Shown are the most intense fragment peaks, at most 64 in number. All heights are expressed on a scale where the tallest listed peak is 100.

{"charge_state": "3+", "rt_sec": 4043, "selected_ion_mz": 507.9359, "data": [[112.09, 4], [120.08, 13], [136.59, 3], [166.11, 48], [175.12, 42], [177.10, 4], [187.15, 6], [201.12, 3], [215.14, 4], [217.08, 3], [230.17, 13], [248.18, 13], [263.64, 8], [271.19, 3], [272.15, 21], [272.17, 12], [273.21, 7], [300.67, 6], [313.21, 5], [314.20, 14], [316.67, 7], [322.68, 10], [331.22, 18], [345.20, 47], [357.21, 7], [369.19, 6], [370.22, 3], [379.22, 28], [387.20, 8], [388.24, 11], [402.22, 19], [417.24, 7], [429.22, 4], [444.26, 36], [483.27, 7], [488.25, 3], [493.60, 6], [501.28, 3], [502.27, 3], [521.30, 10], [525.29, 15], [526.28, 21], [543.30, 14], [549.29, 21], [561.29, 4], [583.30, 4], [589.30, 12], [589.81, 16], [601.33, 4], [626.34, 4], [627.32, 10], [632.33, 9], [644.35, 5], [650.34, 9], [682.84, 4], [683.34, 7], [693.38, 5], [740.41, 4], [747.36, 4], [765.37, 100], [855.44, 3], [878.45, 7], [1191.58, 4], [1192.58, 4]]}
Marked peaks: 175.12: y1 +R, 331.22: y2 +R, 166.11: y2++, 543.30: y4 +PD, 272.15: y4++, 644.35: y5 +T, 322.68: y5++, 379.22: y6++ +I, 589.30: y10++, 345.20: b1 +(+229.16)-N(+0.98), 402.22: b2 +G, 549.29: b3 +F, 650.34: b4 +T, 765.37: b5 +D, 878.45: b6 +I, 1191.58: b9 +TPD, 313.21: y2-H2O, 314.20: y2-NH3, 429.22: y3-NH3, 525.29: y4-H2O, 526.28: y4-NH3, 263.64: y4-NH3++, 626.34: y5-H2O, 627.32: y5-NH3, 740.41: y6-NH3, 370.22: y6-H2O++, 855.44: y7-NH3, 632.33: b4-H2O, 747.36: b5-H2O, 521.30: a3, 187.15: int(IT-CO), 215.14: int(IT), 217.08: int(TD), 369.19: int(PDR), 112.09: R-NH3 immonium, 120.08: F immonium, 230.17: cleaved tag, 589.81: y10++ M+1, 1192.58: b9 M+1
Proposed sequence: (+229.16)-N(+0.98)GFTDITPDRR [0.99]
PTMs: a TMT 6/10/11-plex tag on the N-terminus and deamidation on N1 | Formula: C62[13C]4H105N18[15N]O22 | Monoisotopic mass: 1520.7786 Da | Error: +4.8 ppm | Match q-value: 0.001 | Source protein: L-lactate permease (Dhaf_3390, B8G2Q8) | Protein positions: 93-103 | Precursor neutral mass: 1520.786 Da

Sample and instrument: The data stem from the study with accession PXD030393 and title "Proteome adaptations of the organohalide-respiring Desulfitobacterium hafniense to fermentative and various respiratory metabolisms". Taxon: Desulfitobacterium hafniense DCB-2. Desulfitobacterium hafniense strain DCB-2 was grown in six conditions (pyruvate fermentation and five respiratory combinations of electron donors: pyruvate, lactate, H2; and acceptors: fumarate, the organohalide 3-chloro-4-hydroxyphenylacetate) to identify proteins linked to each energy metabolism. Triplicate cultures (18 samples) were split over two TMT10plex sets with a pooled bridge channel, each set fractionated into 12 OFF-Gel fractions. Experimental condition: strain: DCB-2; material: cells; extract: OFF-Gel peptide fraction; fraction: 01. The peptides result from digestion with trypsin. The fragmentation method was HCD, and the measurements were made on Orbitrap Fusion Lumos.